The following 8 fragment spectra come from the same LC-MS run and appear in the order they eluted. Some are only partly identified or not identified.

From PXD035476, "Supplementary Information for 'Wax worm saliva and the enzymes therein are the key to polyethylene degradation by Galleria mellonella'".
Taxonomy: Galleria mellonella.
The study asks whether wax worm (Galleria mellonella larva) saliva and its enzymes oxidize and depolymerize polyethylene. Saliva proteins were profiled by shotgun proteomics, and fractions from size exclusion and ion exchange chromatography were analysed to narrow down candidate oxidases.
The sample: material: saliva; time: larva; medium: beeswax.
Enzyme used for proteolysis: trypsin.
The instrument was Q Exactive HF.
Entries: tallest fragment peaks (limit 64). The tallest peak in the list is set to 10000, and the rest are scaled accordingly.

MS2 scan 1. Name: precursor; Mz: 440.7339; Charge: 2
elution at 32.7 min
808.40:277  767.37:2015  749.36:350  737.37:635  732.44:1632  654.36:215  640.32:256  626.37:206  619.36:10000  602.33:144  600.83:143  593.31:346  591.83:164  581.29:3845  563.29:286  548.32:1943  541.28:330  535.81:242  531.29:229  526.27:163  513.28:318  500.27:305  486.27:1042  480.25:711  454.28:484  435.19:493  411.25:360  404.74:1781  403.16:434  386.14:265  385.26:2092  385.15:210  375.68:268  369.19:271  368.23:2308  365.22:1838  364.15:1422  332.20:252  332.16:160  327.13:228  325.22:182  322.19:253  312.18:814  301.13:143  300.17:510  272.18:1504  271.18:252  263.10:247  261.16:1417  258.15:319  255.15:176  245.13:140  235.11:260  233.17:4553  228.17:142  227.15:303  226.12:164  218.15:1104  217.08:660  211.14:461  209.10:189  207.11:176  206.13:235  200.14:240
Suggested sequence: LWTDFAK
ID confidence: near certain
Close rivals: none
Modified residues: none
Chemical formula: C43H61N9O11
Intensity explained: 29%
Measured neutral mass: 879.453 Da
Interpreted peaks: [(200.14, "y2-18"), (218.15, "y2"), (272.18, "a2"), (300.17, "b2"), (364.15, "int(TDF)"), (365.22, "y3"), (375.68, "y6-17^2"), (385.15, "int(WTD-18)"), (403.16, "int(WTD)"), (435.19, "int(TDFA)"), (480.25, "y4"), (563.29, "y5-18"), (581.29, "y5"), (749.36, "y6-18"), (767.37, "y6")]
Apparently also in the isolation window: FLAYPLR, charge 2, m/z 440.26; its peaks: b2 261.16, b3 332.20, y3 385.26, y4 548.32, y5 619.36, y6 732.44

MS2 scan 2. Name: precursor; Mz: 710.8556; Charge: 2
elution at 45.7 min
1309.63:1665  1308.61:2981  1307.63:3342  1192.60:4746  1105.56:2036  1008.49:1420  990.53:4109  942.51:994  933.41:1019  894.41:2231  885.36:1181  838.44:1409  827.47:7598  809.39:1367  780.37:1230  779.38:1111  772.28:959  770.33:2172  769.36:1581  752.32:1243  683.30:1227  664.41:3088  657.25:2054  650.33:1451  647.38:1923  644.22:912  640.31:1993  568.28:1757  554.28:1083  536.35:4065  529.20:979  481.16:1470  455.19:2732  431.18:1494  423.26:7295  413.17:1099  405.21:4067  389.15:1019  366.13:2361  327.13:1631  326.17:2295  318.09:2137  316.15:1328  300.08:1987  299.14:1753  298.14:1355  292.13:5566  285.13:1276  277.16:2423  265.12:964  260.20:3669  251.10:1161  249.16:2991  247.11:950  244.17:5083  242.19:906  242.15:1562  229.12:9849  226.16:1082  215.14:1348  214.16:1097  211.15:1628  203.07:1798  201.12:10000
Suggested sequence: LDSDYYQIYLK
ID confidence: near certain
Close rivals: none
Modified residues: none
Chemical formula: C67H97N13O21
Intensity explained: 69%
Measured neutral mass: 1419.697 Da
Interpreted peaks: [(201.12, "a2"), (203.07, "int(DS)"), (214.16, "int(QI-28)"), (229.12, "b2"), (242.15, "int(QI)"), (242.19, "y2-18"), (249.16, "int(IY-28)"), (260.20, "y2"), (277.16, "int(IY)"), (292.13, "int(YQ)"), (298.14, "b3-18"), (299.14, "int(YY-28)"), (300.08, "int(DSD-18)"), (316.15, "b3"), (318.09, "int(DSD)"), (327.13, "int(YY)"), (366.13, "int(SDY)"), (405.21, "int(YQI)"), (413.17, "b4-18"), (423.26, "y3"), (431.18, "b4"), (455.19, "int(YYQ)"), (481.16, "int(DSDY)"), (529.20, "int(SDYY)"), (536.35, "y4"), (568.28, "int(YYQI)"), (647.38, "y5-17"), (664.41, "y5"), (827.47, "y6"), (885.36, "b7"), (990.53, "y7"), (1105.56, "y8"), (1192.60, "y9"), (1307.63, "y10")]

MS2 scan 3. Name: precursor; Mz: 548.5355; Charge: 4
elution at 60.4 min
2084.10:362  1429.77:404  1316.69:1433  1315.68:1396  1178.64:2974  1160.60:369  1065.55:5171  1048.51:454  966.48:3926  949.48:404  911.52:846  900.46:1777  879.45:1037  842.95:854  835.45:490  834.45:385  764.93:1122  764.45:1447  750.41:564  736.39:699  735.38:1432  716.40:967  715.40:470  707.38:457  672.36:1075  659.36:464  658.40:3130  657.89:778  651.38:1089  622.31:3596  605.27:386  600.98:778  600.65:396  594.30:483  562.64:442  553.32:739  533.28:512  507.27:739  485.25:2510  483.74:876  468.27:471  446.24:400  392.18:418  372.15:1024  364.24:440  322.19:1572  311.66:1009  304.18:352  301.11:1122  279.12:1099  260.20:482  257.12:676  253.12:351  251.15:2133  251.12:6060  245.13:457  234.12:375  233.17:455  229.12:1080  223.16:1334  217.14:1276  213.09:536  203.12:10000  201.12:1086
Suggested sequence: FMLDGQALHIVSGSLHYFR
ID confidence: near certain
Close rivals: none
Modified residues: none
Chemical formula: C101H151N27O26S
Intensity explained: 58%
Measured neutral mass: 2190.113 Da
Interpreted peaks: [(201.12, "int(SL)"), (223.16, "int(LH-28)"), (229.12, "int(LD)"), (251.12, "a2"), (251.15, "int(LH)"), (257.12, "int(GQA)"), (279.12, "b2"), (301.11, "int(DGQ)"), (304.18, "y2-18"), (311.66, "y4^2"), (322.19, "y2"), (364.24, "int(LHI)"), (372.15, "int(DGQA)"), (483.74, "y8^2"), (485.25, "y3"), (533.28, "y9^2"), (600.65, "y16^3"), (600.98, "y16^3+i"), (622.31, "y4"), (750.41, "y13^2"), (834.45, "y15-17^2"), (842.95, "y15^2"), (879.45, "y7"), (900.46, "y16^2"), (966.48, "y8"), (1048.51, "y9-17"), (1065.55, "y9"), (1178.64, "y10"), (1315.68, "y11"), (1316.69, "y11+i")]

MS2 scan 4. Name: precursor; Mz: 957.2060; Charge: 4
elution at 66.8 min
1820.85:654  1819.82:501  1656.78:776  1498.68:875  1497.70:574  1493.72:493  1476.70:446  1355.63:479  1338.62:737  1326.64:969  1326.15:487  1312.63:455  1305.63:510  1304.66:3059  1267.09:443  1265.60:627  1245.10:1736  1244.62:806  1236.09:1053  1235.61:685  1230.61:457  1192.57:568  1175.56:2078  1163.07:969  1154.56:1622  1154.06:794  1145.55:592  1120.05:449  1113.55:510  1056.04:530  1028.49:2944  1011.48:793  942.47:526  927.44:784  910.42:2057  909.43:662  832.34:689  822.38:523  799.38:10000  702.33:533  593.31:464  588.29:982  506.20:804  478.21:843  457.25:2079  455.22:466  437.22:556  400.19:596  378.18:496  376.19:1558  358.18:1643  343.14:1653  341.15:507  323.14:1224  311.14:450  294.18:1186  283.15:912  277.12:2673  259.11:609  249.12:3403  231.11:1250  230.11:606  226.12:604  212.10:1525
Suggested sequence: EFVVDNKPFGYPFDRPVTESYYFTQPNMYFK
ID confidence: very likely
Close rivals: none
Modified residues: none
Chemical formula: C183H249N39O50S
Intensity explained: 64%
Measured neutral mass: 3824.795 Da
Interpreted peaks: [(212.10, "int(PN)"), (226.12, "int(QP)"), (230.11, "int(TQ)"), (249.12, "a2"), (259.11, "b2-18"), (277.12, "b2"), (283.15, "int(YF-28)"), (294.18, "y2"), (311.14, "int(YF)"), (343.14, "int(PNM)"), (358.18, "b3-18"), (376.19, "b3"), (400.19, "y6^2"), (455.22, "int(DNKP)"), (457.25, "y3"), (588.29, "y4"), (702.33, "y5"), (799.38, "y6"), (910.42, "y7-17"), (927.44, "y7"), (1028.49, "y8"), (1154.06, "b20-18^2"), (1154.56, "b20-17^2"), (1163.07, "b20^2"), (1175.56, "y9"), (1236.09, "b21-17^2"), (1265.60, "y20^2"), (1338.62, "y10"), (1497.70, "y24^2")]

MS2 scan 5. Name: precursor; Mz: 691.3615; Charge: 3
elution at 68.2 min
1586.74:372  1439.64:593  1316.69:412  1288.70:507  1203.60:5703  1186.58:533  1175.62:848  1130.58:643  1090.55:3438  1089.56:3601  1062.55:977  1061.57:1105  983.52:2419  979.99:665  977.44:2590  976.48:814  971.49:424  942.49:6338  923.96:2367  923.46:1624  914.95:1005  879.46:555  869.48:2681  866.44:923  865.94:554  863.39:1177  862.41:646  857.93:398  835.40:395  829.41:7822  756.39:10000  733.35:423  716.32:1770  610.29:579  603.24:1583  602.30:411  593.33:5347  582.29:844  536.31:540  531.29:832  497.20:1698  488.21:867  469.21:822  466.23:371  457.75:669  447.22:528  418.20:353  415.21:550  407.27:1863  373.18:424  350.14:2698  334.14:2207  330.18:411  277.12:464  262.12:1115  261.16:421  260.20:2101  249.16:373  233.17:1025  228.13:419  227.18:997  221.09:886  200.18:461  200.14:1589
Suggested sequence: LLDDRTDLFNIYGEFIK
ID confidence: near certain
Close rivals: none
Modified residues: none
Chemical formula: C96H146N22O29
Intensity explained: 77%
Measured neutral mass: 2071.063 Da
Interpreted peaks: [(200.14, "int(NI-28)"), (221.09, "int(YG)"), (227.18, "b2"), (228.13, "int(NI)"), (233.17, "int(LF-28)"), (260.20, "y2"), (261.16, "int(LF)"), (262.12, "int(FN)"), (277.12, "int(EF)"), (334.14, "int(GEF)"), (350.14, "int(YGE)"), (373.18, "int(DRT)"), (407.27, "y3"), (415.21, "b7^2"), (447.22, "int(GEFI)"), (488.21, "int(DDRT)"), (497.20, "int(YGEF)"), (536.31, "y4"), (593.33, "y5"), (602.30, "b10^2"), (756.39, "y6"), (829.41, "b7"), (865.94, "y14^2"), (866.44, "y14^2+i"), (869.48, "y7"), (914.95, "y15-17^2"), (923.46, "y15^2"), (923.96, "y15^2+i"), (942.49, "b8"), (971.49, "y16-17^2"), (979.99, "y16^2"), (983.52, "y8"), (1061.57, "a9"), (1089.56, "b9"), (1130.58, "y9"), (1186.58, "b10-17"), (1203.60, "b10"), (1288.70, "a11"), (1316.69, "b11")]

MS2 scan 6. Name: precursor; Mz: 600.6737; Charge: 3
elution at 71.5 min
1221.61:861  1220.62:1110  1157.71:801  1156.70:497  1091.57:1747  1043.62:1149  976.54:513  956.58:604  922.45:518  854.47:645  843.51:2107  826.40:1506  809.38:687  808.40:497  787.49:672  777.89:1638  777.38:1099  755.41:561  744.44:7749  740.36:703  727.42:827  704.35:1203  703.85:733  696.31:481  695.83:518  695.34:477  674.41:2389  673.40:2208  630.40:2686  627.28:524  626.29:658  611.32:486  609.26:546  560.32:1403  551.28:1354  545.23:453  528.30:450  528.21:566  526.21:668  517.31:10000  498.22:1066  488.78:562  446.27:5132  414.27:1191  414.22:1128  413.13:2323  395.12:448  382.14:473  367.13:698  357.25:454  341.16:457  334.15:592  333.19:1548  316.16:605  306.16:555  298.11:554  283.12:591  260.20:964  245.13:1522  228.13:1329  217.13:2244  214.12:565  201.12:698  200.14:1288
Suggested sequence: GANSNTVLSLVNIALSAR
ID confidence: near certain
Close rivals: none
Modified residues: none
Chemical formula: C76H134N24O26
Intensity explained: 48%
Measured neutral mass: 1798.999 Da
Interpreted peaks: [(200.14, "int(NI-28)"), (201.12, "int(TV)"), (214.12, "int(VN)"), (228.13, "int(NI)"), (316.16, "y3-17"), (333.19, "y3"), (446.27, "y4"), (517.31, "y5"), (545.23, "b6"), (626.29, "b7-18"), (627.28, "b7-17"), (630.40, "y6"), (727.42, "y7-17"), (740.36, "b8-17"), (744.44, "y7"), (843.51, "y8"), (956.58, "y9"), (1043.62, "y10"), (1156.70, "y11")]

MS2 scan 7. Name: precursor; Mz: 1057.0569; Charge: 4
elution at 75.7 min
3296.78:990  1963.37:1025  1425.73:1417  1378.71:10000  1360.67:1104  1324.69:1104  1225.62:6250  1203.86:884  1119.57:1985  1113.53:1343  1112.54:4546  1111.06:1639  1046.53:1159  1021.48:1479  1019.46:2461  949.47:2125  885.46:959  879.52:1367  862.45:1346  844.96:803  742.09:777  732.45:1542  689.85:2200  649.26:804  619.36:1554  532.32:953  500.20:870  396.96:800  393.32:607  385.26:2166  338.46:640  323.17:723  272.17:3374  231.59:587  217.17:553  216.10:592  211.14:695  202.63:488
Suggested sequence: FGEEADEKIPLKPLSNPPQFPIASQLPTDADFSLFLPR
ID confidence: toss-up
Close rivals: none
Measured neutral mass: 4224.198 Da
Interpreted peaks: [(211.14, "int(IP)"), (216.10, "int(SQ)"), (272.17, "y2"), (323.17, "int(PPQ)"), (385.26, "y3"), (500.20, "int(PTDAD)"), (532.32, "y4"), (649.26, "b6"), (689.85, "y12^2"), (732.45, "y6"), (879.52, "y7"), (1019.46, "b9"), (1111.06, "b20-17^2"), (1119.57, "b20^2"), (1360.67, "y12-18"), (1378.71, "y12"), (1425.73, "y26-18^2")]

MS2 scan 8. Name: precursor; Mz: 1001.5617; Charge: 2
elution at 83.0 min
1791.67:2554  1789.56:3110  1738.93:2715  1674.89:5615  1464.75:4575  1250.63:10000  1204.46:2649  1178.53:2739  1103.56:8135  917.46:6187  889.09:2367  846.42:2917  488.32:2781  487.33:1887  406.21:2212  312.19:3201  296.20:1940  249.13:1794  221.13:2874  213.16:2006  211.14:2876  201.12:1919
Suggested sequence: ITLPITLFWAENDLLSR
ID confidence: very likely
Close rivals: none
Modified residues: none
Chemical formula: C94H148N22O26
Intensity explained: 63%
Measured neutral mass: 2001.109 Da
Interpreted peaks: [(201.12, "int(LS)"), (211.14, "int(LP)"), (312.19, "int(TLP)"), (488.32, "y4"), (846.42, "y7"), (917.46, "y8"), (1103.56, "y9"), (1250.63, "y10"), (1464.75, "y12"), (1674.89, "y14")]